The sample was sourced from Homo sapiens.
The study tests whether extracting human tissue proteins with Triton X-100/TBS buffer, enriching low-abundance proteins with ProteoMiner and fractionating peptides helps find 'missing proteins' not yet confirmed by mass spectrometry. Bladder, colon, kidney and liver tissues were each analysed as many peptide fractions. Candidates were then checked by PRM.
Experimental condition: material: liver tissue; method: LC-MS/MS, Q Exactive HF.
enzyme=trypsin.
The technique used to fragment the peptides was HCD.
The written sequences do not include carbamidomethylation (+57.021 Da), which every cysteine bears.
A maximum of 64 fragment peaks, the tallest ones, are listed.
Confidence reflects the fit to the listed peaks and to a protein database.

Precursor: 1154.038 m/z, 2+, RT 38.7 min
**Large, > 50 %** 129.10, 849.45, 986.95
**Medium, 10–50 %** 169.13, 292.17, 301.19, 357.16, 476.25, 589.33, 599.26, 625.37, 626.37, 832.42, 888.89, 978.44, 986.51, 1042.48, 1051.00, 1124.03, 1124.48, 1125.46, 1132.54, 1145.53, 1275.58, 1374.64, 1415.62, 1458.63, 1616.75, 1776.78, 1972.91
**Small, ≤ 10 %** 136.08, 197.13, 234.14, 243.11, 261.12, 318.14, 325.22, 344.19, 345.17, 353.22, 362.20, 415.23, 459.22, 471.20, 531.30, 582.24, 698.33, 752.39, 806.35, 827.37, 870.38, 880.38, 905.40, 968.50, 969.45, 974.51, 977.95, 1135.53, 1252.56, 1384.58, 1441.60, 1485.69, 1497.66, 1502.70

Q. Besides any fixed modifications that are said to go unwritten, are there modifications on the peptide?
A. Yes, it is modified: carbamylation on the N-terminus.

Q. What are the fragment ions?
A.
y16²⁺ 986.95
y7 849.45
y1-H2O 129.10
y4 476.25
y17²⁺ 1051.00
y16-NH3²⁺ 978.44
prec-NH3²⁺ 1145.53
y10 1275.58
y5 589.33
y16 1972.91
y14 1776.78
y14²⁺ 888.89
y11 1374.64
y17-NH3²⁺ 1042.48
int PVC 357.16
y8 986.51
int PV-CO 169.13
int PVCNQ 599.26
y13 1616.75
y7-NH3 832.42
b11 1458.63
y3 362.20
int PV 197.13
int PVCNQV 698.33
b2-NH3 318.14
y2 234.14
y6 752.39
y3-H2O 344.19
y16-H2O²⁺ 977.95
y4-NH3 459.22
b4 531.30
y3-NH3 345.17
imm Y 136.08
y12 1502.70
int KPV 325.22
y14-NH3²⁺ 880.38
int NQ 243.11
b11-NH3 1441.60
y8-H2O 968.50
int PY 261.12
y12-NH3 1485.69

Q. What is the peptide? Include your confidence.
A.
  [Carbamyl]-YKPVCNQVECHPYLNQSK | almost certain

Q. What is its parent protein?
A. Aldo-keto reductase family 1 member C4 (AKR1C4, P17516), residues 184 to 201.

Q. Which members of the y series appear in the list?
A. y2, y3, y4, y5, y6, y7, y8, y10, y11, y12, y13, y14, y16 and y17.